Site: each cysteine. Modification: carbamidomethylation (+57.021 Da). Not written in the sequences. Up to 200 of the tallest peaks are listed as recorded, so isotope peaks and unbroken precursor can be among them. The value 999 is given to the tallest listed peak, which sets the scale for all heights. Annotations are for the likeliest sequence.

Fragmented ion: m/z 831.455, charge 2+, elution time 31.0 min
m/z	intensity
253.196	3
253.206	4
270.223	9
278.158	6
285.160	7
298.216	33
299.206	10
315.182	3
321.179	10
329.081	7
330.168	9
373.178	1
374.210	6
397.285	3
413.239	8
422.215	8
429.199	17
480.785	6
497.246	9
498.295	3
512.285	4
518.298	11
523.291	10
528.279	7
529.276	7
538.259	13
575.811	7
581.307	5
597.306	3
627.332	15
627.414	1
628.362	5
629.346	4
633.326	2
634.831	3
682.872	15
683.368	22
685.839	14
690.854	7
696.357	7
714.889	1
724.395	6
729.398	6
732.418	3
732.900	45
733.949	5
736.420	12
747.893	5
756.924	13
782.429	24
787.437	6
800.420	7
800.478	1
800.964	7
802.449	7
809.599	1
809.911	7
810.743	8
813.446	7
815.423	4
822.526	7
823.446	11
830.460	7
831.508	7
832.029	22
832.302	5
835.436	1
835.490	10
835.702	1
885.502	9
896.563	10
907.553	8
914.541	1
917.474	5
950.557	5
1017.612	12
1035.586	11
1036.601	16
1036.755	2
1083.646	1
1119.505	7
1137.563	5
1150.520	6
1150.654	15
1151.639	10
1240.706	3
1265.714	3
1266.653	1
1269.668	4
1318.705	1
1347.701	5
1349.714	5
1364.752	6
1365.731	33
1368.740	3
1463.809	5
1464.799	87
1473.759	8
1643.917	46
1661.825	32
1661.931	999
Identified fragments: 270.223: a3+; 298.216: b3+; 321.179: y3+; 397.285: b4+; 518.298: y10++; 575.811: y11++; 627.332: b6+; 633.326: y12++; 696.357: b7-H2O+; 714.889: b14++; 1035.586: y10+; 1240.706: b12+; 1347.701: y13-NH3+
Peptide call: VVVVDDSIVRGTTSSK [0.60]; something else [0.40]

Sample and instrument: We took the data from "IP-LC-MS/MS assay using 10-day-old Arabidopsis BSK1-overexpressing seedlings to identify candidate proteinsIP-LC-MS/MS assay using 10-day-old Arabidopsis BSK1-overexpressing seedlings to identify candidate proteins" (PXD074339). Origin (species): Arabidopsis thaliana. Sample details: material: seedlings; time: 10 days; extract: anti-GFP immunoprecipitation. Peptides were produced with trypsin as the protease. The mass spectrometer used was timsTOF Pro, with CID as the fragmentation method.